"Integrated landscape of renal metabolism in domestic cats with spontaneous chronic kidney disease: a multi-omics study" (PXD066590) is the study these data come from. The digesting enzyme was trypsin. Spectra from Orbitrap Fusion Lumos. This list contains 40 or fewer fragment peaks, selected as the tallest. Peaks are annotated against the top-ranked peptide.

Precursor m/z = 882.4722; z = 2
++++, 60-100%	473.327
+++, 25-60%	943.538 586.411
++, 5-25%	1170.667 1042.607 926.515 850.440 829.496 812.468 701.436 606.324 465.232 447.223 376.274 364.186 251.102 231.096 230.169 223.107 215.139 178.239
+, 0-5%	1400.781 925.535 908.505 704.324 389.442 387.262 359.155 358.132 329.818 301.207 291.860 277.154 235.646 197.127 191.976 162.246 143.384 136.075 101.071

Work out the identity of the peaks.
  376.27 y1
  473.33 y2
  586.41 y3
  701.44 y4
  829.50 y5
  943.54 y6
  1042.61 y7
  1170.67 y8
  251.10 b2
  364.19 b3
  465.23 b4
  812.47 y5-NH3
  925.54 y6-H2O
  926.52 y6-NH3
  447.22 b4-H2O
  704.32 b6-H2O
  223.11 a2
  197.13 internal LT-H2O
  215.14 internal LT
  231.10 internal TE
  277.15 internal YL
  358.13 internal NQD
  359.16 internal TEQ
  101.07 immonium Q
  136.08 immonium Y
  230.17 cleaved tag

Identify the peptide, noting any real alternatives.
SYLTEQVNQDLPK[+229.1629] [0.99]

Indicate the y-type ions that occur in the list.
y1, y2, y3, y4, y5, y6, y7 and y8.

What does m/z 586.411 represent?
That peak, m/z 586.411, is y3: the last 3 residues (LPK), charge 1+.

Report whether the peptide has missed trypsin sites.
There are none.

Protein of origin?
phosphoenolpyruvate carboxykinase (GTP) (PCK2, A0ABI7ZXR9), residues 612 to 624.